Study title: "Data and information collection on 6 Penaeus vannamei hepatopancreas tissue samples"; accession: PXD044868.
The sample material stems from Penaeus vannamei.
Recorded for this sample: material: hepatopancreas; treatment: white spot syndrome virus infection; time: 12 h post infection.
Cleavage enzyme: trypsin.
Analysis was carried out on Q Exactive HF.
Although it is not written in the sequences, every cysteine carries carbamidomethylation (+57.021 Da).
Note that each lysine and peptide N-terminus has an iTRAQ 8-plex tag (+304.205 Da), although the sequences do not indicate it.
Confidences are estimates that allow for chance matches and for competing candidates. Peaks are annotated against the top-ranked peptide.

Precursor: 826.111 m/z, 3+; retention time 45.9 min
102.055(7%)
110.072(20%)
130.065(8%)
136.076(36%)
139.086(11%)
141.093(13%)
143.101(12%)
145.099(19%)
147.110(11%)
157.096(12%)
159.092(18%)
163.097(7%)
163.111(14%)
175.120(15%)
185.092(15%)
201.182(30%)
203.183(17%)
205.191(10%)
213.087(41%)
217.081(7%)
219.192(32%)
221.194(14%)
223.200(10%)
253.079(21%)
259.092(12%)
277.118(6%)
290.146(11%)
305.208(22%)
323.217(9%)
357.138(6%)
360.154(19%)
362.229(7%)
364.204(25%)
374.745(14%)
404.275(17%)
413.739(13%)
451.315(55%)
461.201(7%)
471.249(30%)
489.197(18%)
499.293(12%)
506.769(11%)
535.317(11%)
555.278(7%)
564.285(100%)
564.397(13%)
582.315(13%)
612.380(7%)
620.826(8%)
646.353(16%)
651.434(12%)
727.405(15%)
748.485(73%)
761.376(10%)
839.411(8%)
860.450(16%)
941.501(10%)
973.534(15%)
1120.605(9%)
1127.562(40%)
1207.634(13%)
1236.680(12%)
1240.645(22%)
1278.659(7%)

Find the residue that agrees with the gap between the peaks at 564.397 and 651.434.
The spacing of 87.037 matches serine (S), whose residue mass is 87.032.

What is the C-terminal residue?
The residue is lysine (K).

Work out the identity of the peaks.
y1: 451.32
y2: 564.40
y3: 651.43
y4: 748.49
y4 2+: 374.75
y8: 1236.68
b1: 362.23
b2: 499.29
b3: 612.38
b4: 727.41
b4 2+: 364.20
b5 2+: 413.74
b6: 941.50
b6 2+: 471.25
b7 2+: 506.77
b8: 1127.56
b8 2+: 564.29
b9: 1240.65
b9 2+: 620.83
b8-H2O 2+: 555.28
int. PS-CO: 157.10
int. PS: 185.09
int. PD: 213.09
int. FE: 277.12
int. PDF: 360.15
int. FEPS: 461.20
int. PDFE: 489.20
imm(E): 102.06
imm(H): 110.07

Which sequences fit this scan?
1. GHLDVDADLPDFEPSIK, probability 0.99

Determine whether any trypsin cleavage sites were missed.
The peptide contains none.